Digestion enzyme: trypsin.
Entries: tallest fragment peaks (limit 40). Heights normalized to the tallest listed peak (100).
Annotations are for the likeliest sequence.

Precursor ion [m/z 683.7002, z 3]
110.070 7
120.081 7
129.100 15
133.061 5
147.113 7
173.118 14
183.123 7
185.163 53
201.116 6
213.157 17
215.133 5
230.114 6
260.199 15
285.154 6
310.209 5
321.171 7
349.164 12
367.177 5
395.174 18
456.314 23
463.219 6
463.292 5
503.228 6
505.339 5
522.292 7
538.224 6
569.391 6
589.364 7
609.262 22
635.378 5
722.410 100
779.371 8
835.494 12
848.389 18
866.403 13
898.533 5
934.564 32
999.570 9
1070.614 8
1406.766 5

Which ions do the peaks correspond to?
y4 456.31; b6 609.26; b9-H2O 848.39; y2 260.20; b9 866.40; y9 999.57; y10 1070.61; b8 779.37; Imm-H 110.07; y1 147.11; b5 538.22; y5 569.39; y8 898.53

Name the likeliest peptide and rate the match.
* HEAAEALGSIATDDVLPVLK (99%)

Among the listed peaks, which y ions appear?
y1, y2, y4, y5, y8, y9 and y10.

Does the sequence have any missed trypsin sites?
The peptide contains none.

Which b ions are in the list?
b5, b6, b8 and b9.

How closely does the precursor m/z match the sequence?
The calculated m/z equals 683.7003; accordingly, the error equals -0.1 ppm.